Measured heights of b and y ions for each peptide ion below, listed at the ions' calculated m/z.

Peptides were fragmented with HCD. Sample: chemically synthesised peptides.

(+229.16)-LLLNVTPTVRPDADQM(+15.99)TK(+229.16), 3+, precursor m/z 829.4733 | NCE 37
343.2543 ... 100.0 = b1
376.2757 ... 67.7 = y1
456.3383 ... 74.2 = b2
477.3234 ... 19.4 = y2
569.4224 ... 38.7 = b3
668.9293 ... 19.4 = b10++
683.4653 ... 51.6 = b4
752.4174 ... 9.7 = y4
774.9692 ... 54.8 = b12++
782.5338 ... 32.3 = b5
810.4877 ... 3.2 = b13++
868.0012 ... 51.6 = b14++
883.5814 ... 32.3 = b6
932.0305 ... 3.2 = b15++
938.4814 ... 6.5 = y6
959.4987 ... 3.2 = y15++
1016.0408 ... 6.5 = y16++
1072.5828 ... 3.2 = y17++
1081.6819 ... 3.2 = b8
1150.5612 ... 6.5 = y8

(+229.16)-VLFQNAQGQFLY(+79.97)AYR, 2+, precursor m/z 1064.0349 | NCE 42
175.1190 ... 33.0 = y1
329.2386 ... 100.0 = b1
338.1823 ... 9.0 = y2
409.2194 ... 10.0 = y3
442.3227 ... 63.0 = b2
589.3911 ... 28.0 = b3
652.2491 ... 5.0 = y4
717.4497 ... 20.0 = b4
765.3331 ... 5.0 = y5
831.4926 ... 18.0 = b5
902.5297 ... 11.0 = b6
912.4016 ... 7.0 = y6
1030.5883 ... 6.0 = b7
1087.6097 ... 4.0 = b8
1097.4816 ... 7.0 = y8
1215.6683 ... 4.0 = b9
1296.5773 ... 4.0 = y10
1362.7367 ... 2.0 = b10
1410.6202 ... 2.0 = y11
1718.8505 ... 6.0 = b12

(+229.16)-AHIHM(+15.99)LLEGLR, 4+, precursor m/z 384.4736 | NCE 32
173.1159 ... 1.0 = y3++
175.1190 ... 25.0 = y1
219.6367 ... 2.0 = b2++
230.1413 ... 3.0 = b4+++
279.1530 ... 16.0 = b5+++
288.2030 ... 4.0 = y2
301.2073 ... 4.0 = b1
344.7083 ... 96.0 = b4++
345.2245 ... 55.0 = y3
418.2260 ... 100.0 = b5++
438.2662 ... 23.0 = b2
474.2671 ... 56.0 = y4
474.7680 ... 19.0 = b6++
551.3503 ... 32.0 = b3
587.3511 ... 8.0 = y5
688.4092 ... 5.0 = b4

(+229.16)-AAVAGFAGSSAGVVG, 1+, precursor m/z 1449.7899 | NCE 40
301.2073 ... 57.0 = b1
372.2444 ... 100.0 = b2
471.3128 ... 57.0 = b3
542.3500 ... 33.0 = b4
599.3714 ... 39.0 = b5
746.4398 ... 17.0 = b6
817.4769 ... 8.0 = b7
874.4984 ... 4.0 = b8
961.5305 ... 4.0 = b9
1048.5625 ... 2.0 = b10
1119.5996 ... 2.0 = b11

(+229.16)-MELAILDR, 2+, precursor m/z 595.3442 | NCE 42
175.1190 ... 100.0 = y1
290.1459 ... 6.0 = y2
361.2107 ... 13.0 = b1
403.2299 ... 5.0 = y3
490.2533 ... 32.0 = b2
516.3140 ... 4.0 = y4
587.3511 ... 7.0 = y5
603.3373 ... 30.0 = b3
674.3745 ... 54.0 = b4
700.4352 ... 12.0 = y6
787.4586 ... 18.0 = b5
829.4778 ... 8.0 = y7
900.5426 ... 2.0 = b6
1015.5695 ... 7.0 = b7

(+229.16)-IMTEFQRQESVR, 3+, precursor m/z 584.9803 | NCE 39
175.1190 ... 100.0 = y1
274.1874 ... 7.0 = y2
343.2543 ... 43.0 = b1
361.2194 ... 43.0 = y3
387.7145 ... 6.0 = y6++
474.2948 ... 32.0 = b2
490.2620 ... 22.0 = y4
525.2780 ... 62.0 = y8++
568.3102 ... 18.0 = b7++
575.3424 ... 44.0 = b3
589.7993 ... 7.0 = y9++
618.3206 ... 46.0 = y5
632.3395 ... 7.0 = b8++
640.3231 ... 10.0 = y10++
696.8608 ... 46.0 = b9++
704.3850 ... 92.0 = b4
705.8433 ... 38.0 = y11++
740.3768 ... 72.0 = b10++
789.9110 ... 25.0 = b11++
851.4534 ... 17.0 = b5
979.5120 ... 8.0 = b6

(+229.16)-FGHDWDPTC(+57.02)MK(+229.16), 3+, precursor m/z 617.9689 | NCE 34
286.1631 ... 12.0 = b3++
334.1771 ... 6.0 = y3++
343.6766 ... 44.0 = b4++
376.2757 ... 34.0 = y1
377.2386 ... 3.0 = b1
384.7009 ... 4.0 = y4++
433.2273 ... 32.0 = y5++
434.2601 ... 8.0 = b2
436.7163 ... 11.0 = b5++
490.7408 ... 2.0 = y6++
494.2297 ... 100.0 = b6++
507.3162 ... 33.0 = y2
542.7561 ... 4.0 = b7++
571.3190 ... 14.0 = b3
593.2800 ... 2.0 = b8++
667.3469 ... 46.0 = y3
686.3459 ... 36.0 = b4
768.3945 ... 25.0 = y4
865.4473 ... 55.0 = y5
872.4252 ... 5.0 = b5
980.4742 ... 8.0 = y6
987.4522 ... 36.0 = b6

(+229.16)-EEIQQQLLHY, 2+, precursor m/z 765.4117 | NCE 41
182.0812 ... 1.0 = y1
319.1401 ... 52.0 = y2
359.2128 ... 17.0 = b1
432.2242 ... 4.0 = y3
488.2554 ... 86.0 = b2
545.3082 ... 2.0 = y4
601.3395 ... 97.0 = b3
729.3980 ... 100.0 = b4
857.4566 ... 70.0 = b5
985.5152 ... 73.0 = b6
1098.5992 ... 20.0 = b7
1211.6833 ... 3.0 = b8

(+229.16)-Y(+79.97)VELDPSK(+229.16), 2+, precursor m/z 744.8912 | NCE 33
376.2757 ... 9.0 = y1
463.3078 ... 2.0 = y2
473.1999 ... 10.0 = b1
560.3605 ... 100.0 = y3
572.2683 ... 5.0 = b2
675.3875 ... 6.0 = y4
701.3109 ... 8.0 = b3
788.4716 ... 4.0 = y5
814.3950 ... 5.0 = b4
917.5141 ... 3.0 = y6
929.4219 ... 62.0 = b5
1016.5825 ... 2.0 = y7

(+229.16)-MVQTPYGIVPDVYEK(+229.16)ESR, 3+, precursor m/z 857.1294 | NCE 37
175.1190 ... 14.0 = y1
262.1510 ... 24.0 = y2
361.2107 ... 39.0 = b1
374.7294 ... 8.0 = y4++
391.1936 ... 3.0 = y3
439.2507 ... 3.0 = y5++
460.2791 ... 35.0 = b2
520.7823 ... 4.0 = y6++
570.3165 ... 56.0 = y7++
588.3377 ... 58.0 = b3
627.8300 ... 2.0 = y8++
676.3564 ... 56.0 = y9++
689.3854 ... 100.0 = b4
725.8906 ... 16.0 = y10++
748.4515 ... 11.0 = y4
782.4326 ... 2.0 = y11++
786.4381 ... 2.0 = b5
810.9434 ... 4.0 = y12++
877.4941 ... 5.0 = y5
892.4750 ... 3.0 = y13++
941.0014 ... 15.0 = y14++
949.5015 ... 13.0 = b6
991.5253 ... 4.0 = y15++
1006.5229 ... 73.0 = b7
1040.5574 ... 9.0 = y6
1055.5546 ... 1.0 = y16++
1105.0887 ... 1.0 = y17++
1119.6069 ... 24.0 = b8
1139.6259 ... 25.0 = y7
1154.6187 ... 1.0 = b16++
1198.1346 ... 4.0 = b17++
1218.6754 ... 9.0 = b9
1254.6527 ... 8.0 = y8
1351.7056 ... 94.0 = y9
1430.7551 ... 4.0 = b11
1450.7739 ... 13.0 = y10
1563.8580 ... 2.0 = y11
1620.8794 ... 5.0 = y12
1783.9427 ... 1.0 = y13
1880.9956 ... 4.0 = y14

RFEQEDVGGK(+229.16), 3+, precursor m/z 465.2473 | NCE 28
217.1522 ... 6.0 = y2++
245.6630 ... 4.0 = y3++
295.1972 ... 3.0 = y4++
304.1768 ... 5.0 = b2
345.6639 ... 3.0 = b5++
376.2757 ... 12.0 = y1
403.1774 ... 4.0 = b6++
433.2194 ... 9.0 = b3
433.2972 ... 25.0 = y2
490.3187 ... 100.0 = y3
561.2780 ... 14.0 = b4
589.3871 ... 6.0 = y4
690.3206 ... 7.0 = b5
704.4140 ... 3.0 = y5
805.3475 ... 55.0 = b6
904.4159 ... 4.0 = b7

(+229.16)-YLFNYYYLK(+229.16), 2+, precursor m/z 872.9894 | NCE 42
376.2757 ... 48.0 = y1
393.2336 ... 100.0 = b1
489.3598 ... 27.0 = y2
506.3176 ... 50.0 = b2
652.4232 ... 21.0 = y3
653.3860 ... 25.0 = b3
767.4290 ... 38.0 = b4
815.4865 ... 11.0 = y4
930.4922 ... 17.0 = b5
978.5498 ... 6.0 = y5
1092.5928 ... 3.0 = y6
1093.5555 ... 9.0 = b6
1239.6611 ... 2.0 = y7
1256.6189 ... 3.0 = b7
1352.7452 ... 1.0 = y8